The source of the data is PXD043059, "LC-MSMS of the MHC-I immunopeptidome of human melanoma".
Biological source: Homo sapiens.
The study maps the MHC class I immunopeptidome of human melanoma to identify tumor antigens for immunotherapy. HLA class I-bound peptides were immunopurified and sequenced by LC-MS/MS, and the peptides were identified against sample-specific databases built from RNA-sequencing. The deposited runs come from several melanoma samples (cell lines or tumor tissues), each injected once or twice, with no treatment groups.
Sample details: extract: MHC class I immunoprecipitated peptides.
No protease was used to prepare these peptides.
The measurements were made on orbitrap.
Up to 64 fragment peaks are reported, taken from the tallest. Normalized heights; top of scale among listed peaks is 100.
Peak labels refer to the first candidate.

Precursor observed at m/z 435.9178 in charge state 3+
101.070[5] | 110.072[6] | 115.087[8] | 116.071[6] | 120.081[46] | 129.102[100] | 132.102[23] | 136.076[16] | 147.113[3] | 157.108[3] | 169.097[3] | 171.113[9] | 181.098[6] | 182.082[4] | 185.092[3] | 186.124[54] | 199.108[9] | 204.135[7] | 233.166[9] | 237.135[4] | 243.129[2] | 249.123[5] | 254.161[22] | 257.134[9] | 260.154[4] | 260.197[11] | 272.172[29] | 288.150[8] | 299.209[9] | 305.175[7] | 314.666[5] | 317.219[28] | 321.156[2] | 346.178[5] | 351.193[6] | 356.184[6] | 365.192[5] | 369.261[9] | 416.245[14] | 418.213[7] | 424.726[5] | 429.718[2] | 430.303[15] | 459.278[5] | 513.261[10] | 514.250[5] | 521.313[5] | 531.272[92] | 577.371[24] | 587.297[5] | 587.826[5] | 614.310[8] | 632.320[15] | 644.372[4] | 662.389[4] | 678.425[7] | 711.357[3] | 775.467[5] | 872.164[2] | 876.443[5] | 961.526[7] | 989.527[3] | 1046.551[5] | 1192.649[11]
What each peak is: y1 +L = 132.102, y2 +K = 260.197, y3 +G = 317.219, y4 +L = 430.303, y5 +F = 577.371, y6 +T = 678.425, y7 +P = 775.467, b2 +RM = 288.150, b3 +K = 416.245, b4 +D = 531.272, b5²⁺ +P = 314.666, b6²⁺ +T = 365.192, b7 +F = 876.443, b8 +L = 989.527, b9 +G = 1046.551, b10²⁺ +K = 587.826, y3-H2O = 299.209, b4-H2O = 513.261, b4-NH3 = 514.250, b4-H2O²⁺ = 257.134, b6-H2O = 711.357, b6-H2O²⁺ = 356.184, b7-H2O²⁺ = 429.718, a2 = 260.154, a8 = 961.526, int LG = 171.113, int PT-H2O = 181.098, int GK = 186.124, int PT = 199.108, int TF = 249.123, int PTF = 346.178, Imm-F = 120.081
Best match: RMKDPTFLGKL
Probability: 99%
Chemical formula: C59H100N16O15S; Error: +3.1 ppm; Protein match: Protein TASOR 2 (TASOR2, Q5VWN6); Organism: Homo sapiens; Measured neutral mass: 1304.732 Da